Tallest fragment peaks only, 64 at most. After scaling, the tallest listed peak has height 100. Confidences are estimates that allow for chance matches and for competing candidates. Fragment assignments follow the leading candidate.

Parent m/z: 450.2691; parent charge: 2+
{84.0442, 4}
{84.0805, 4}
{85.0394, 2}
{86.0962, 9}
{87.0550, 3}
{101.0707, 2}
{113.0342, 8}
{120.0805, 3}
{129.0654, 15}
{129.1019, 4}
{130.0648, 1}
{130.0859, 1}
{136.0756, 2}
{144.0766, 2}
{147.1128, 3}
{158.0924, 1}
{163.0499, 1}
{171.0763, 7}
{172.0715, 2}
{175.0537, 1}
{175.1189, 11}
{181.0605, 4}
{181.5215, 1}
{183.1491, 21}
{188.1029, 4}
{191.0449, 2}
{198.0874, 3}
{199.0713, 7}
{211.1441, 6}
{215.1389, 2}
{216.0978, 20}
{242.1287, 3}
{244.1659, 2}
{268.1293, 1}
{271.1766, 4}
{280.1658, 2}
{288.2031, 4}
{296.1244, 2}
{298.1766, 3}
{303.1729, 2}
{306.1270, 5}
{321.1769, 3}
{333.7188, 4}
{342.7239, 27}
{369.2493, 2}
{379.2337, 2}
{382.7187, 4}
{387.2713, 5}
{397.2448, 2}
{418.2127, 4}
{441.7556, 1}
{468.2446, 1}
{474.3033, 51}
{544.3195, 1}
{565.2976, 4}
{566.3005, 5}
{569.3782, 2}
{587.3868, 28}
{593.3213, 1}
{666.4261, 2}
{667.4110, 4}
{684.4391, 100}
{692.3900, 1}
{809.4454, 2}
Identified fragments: 86.0962 [L/I immonium], 87.0550 [N immonium], 158.0924 [y1-NH3], 175.1189 [y1], 183.1491 [int PL-CO], 188.1029 [a2], 198.0874 [b2-H2O], 199.0713 [b2-NH3], 211.1441 [int PL], 216.0978 [b2], 271.1766 [y2-NH3], 280.1658 [int PLS-H2O], 288.2031 [y2], 296.1244 [b3-NH3], 298.1766 [int PLS], 333.7188 [y6-H2O²⁺], 342.7239 [y6²⁺], 387.2713 [y3], 397.2448 [int PLSV], 441.7556 [p-NH3²⁺], 474.3033 [y4], 569.3782 [y5-H2O], 587.3868 [y5], 666.4261 [y6-H2O], 667.4110 [y6-NH3], 684.4391 [y6]
Interpretation: TNPLSVLR [secure]
Theoretical neutral mass: 898.5236 Da | Mass error: +0.0 ppm | Bond coverage: 6 of 7 | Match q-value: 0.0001 | Neutral mass: 898.524 Da | Residues the ladder does not order: T1-N2

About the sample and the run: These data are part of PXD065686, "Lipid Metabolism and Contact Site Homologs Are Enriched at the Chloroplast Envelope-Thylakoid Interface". Taxon: Lathyrus oleraceus. The protease here was trypsin. Run on Orbitrap Eclipse.